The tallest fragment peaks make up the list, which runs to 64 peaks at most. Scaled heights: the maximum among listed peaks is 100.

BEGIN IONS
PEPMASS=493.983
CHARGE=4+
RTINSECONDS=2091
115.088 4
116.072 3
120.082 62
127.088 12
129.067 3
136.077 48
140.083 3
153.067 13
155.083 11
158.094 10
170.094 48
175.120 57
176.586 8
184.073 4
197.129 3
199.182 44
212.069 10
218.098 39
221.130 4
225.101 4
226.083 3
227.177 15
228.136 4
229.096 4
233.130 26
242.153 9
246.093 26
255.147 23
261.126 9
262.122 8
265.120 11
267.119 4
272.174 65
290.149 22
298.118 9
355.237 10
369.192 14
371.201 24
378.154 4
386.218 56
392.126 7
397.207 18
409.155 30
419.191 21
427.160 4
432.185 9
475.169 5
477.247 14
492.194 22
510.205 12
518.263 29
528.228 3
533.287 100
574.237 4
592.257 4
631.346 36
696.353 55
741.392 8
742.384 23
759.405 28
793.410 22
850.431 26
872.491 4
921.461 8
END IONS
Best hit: NMYTVQNNSAGPYFNPR, probability 0.99
Chemical formula: C86H125N25O27S; Explained intensity: 64%; Backbone bonds with an ion: 11 of 16; From protein: Zinc finger matrin-type protein 3 (ZMAT3, Q9HA38); Location: 211-227; Protein's organism: Homo sapiens; Observed mass: 1971.903 Da; Residues whose order the peaks leave open: N1-M2, V5-S9
Explained peaks: imm F = 120.082; internal-GP-CO = 127.088; internal-AG = 129.067; imm Y = 136.077; internal-GP = 155.083; y1-NH3 = 158.094; y1 = 175.120; a2 = 218.098; internal-VQ = 228.136; internal-NN = 229.096; internal-PY-CO = 233.130; b2 = 246.093; y2-NH3 = 255.147; internal-PY = 261.126; internal-FN = 262.122; internal-YT = 265.120; y2 = 272.174; y3-NH3 = 369.192; y3 = 386.218; b3-NH3 = 392.126; y6++ = 397.207; b3 = 409.155; b4-H2O = 492.194; b4 = 510.205; y4 = 533.287; b5-NH3 = 592.257; y5 = 696.353; y6 = 793.410; y7 = 850.431; y8 = 921.461

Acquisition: The biological material was derived from Homo sapiens. Proteins were digested with trypsin. MS2 fragmentation method: HCD.